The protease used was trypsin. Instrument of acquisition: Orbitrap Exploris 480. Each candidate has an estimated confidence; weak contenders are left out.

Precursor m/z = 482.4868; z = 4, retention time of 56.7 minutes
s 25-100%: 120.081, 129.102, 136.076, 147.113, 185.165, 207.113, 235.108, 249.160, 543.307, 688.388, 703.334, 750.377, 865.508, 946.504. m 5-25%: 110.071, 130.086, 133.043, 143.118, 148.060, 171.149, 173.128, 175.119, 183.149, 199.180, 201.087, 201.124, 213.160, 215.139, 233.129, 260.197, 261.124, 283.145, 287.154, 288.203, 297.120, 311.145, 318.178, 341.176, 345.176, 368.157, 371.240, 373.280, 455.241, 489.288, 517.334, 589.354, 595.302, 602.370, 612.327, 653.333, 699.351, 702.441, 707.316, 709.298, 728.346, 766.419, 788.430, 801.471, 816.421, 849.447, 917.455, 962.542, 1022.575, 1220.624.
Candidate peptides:
* SEHIVTVEDPIEYMHK (very likely)
Modifications: none
Calculated monoisotopic mass: 1925.9193 Da
Mass error: -0.6 ppm
Cleavages seen: 4 of 15
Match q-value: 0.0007
Observed mass: 1925.918 Da
Order not fixed by the main ion series: S1-V7, E8-D9, P10-I11, E12-H15
Peak labels:
H immonium: 110.071
y1-H2O: 129.102
y1-NH3: 130.086
Y immonium: 136.076
y1: 147.113
y5: 707.316
b7: 766.419
y7: 917.455
b11: 1220.624